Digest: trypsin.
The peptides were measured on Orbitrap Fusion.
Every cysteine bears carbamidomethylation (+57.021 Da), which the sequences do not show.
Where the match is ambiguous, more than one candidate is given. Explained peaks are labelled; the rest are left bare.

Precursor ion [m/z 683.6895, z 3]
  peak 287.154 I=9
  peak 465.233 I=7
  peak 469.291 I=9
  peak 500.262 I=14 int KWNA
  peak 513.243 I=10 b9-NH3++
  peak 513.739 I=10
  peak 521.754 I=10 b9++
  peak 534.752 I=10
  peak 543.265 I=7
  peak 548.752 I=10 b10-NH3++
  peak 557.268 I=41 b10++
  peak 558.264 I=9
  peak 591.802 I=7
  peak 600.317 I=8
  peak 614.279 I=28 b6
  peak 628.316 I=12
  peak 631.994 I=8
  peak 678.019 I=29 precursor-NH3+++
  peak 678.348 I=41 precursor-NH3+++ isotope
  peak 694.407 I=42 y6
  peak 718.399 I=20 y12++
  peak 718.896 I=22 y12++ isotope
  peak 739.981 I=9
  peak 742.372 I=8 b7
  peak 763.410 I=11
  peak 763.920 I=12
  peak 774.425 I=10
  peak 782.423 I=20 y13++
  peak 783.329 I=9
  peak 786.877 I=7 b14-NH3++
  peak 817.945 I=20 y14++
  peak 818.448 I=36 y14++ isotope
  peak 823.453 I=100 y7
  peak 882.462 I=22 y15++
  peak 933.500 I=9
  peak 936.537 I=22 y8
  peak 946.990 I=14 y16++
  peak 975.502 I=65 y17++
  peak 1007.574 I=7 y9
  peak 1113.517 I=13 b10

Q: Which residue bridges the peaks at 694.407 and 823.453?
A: Between the peaks lies a gap of 129.046, matching glutamate (E), for which the residue mass is 129.043.

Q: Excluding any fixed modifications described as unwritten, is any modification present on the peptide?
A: No, there is none to report.

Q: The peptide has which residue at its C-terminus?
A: Lysine, K.

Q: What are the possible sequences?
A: VGEEAQKWNAIESFISLK - 0.99

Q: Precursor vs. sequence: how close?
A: The mass error is -5.5 ppm, as the calculated m/z is 683.6932.